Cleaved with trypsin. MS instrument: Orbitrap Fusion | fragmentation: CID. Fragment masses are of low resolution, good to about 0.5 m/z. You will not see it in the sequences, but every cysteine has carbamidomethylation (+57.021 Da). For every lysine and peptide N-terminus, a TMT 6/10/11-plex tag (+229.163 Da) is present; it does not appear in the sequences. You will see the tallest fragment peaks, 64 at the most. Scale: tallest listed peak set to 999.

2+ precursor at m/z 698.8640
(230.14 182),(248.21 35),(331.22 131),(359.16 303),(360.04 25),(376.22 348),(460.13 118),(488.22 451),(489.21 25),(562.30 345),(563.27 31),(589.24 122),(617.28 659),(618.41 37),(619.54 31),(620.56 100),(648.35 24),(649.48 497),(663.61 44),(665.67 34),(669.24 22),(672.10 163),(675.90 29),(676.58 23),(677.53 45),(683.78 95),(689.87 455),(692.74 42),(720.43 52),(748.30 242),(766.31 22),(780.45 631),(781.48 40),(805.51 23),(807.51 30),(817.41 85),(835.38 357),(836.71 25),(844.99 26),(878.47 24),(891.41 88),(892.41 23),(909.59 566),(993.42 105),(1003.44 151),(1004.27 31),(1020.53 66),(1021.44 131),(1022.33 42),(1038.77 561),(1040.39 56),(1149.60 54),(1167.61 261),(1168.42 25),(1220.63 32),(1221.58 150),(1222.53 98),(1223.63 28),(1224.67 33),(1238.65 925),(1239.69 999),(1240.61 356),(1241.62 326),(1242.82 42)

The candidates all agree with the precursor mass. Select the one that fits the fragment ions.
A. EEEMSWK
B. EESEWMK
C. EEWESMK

Best fit: A
For the b and y ions, the match counts are 12 for A, 6 for B and 6 for C.

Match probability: 99%
Fragment ions:
331.22: a(1)
359.16: b(1)
360.04: b(1) M+1
376.22: y(1)
460.13: a(2)
488.22: b(2)
489.21: b(2) M+1
562.30: y(2)
563.27: y(2) M+1
589.24: a(3)
617.28: b(3)
618.41: b(3) M+1
649.48: y(3)
689.87: parent-H2O²⁺
748.30: b(4)
780.45: y(4)
781.48: y(4) M+1
817.41: b(5)-H2O
835.38: b(5)
891.41: y(5)-H2O
909.59: y(5)
993.42: a(6)
1003.44: b(6)-H2O
1004.27: b(6)-H2O M+1
1020.53: y(6)-H2O
1021.44: b(6)
1022.33: b(6) M+1